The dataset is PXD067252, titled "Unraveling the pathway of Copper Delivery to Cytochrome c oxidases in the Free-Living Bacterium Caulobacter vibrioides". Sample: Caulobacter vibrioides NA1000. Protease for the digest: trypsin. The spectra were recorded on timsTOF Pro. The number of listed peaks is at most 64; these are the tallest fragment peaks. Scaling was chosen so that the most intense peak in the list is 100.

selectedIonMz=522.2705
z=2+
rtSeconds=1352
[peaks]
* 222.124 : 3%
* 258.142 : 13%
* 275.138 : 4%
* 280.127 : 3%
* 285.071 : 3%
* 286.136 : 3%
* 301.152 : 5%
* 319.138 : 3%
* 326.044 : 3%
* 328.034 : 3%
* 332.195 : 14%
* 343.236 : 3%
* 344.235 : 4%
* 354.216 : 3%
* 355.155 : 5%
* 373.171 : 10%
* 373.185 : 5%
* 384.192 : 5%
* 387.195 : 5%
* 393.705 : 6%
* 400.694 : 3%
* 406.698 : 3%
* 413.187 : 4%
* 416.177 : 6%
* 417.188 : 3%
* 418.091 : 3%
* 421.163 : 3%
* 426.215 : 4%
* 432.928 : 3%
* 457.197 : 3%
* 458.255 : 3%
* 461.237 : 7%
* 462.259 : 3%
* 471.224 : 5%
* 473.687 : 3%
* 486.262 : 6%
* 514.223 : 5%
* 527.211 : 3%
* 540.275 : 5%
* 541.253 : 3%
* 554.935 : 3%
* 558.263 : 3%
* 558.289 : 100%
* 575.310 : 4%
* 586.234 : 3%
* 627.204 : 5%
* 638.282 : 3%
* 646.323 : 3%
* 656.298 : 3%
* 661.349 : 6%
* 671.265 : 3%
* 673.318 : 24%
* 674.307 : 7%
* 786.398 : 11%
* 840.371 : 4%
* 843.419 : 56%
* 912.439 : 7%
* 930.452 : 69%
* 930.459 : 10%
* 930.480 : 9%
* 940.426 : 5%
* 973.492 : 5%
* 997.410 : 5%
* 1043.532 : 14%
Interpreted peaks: 332.195 y3+, 461.237 y4+, 558.289 y5+, 673.318 y6+, 786.398 y7+, 393.705 y7++, 843.419 y8+, 930.452 y9+, 258.142 b3+, 486.262 b5+, 540.275 y5-H2O+, 541.253 y5-NH3+, 656.298 y6-NH3+, 912.439 y9-H2O+, 1043.532 p+, 373.171 int. SGLD
Peptide: LSGLDPEGQK - firm
Formula: C44H74N12O17
Monoisotopic mass: 1042.5295 Da
Precursor mass error: -2.9 ppm
Cleavages seen: 7 of 9
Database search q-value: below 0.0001
Protein's organism: Caulobacter vibrioides
Neutral mass: 1042.526 Da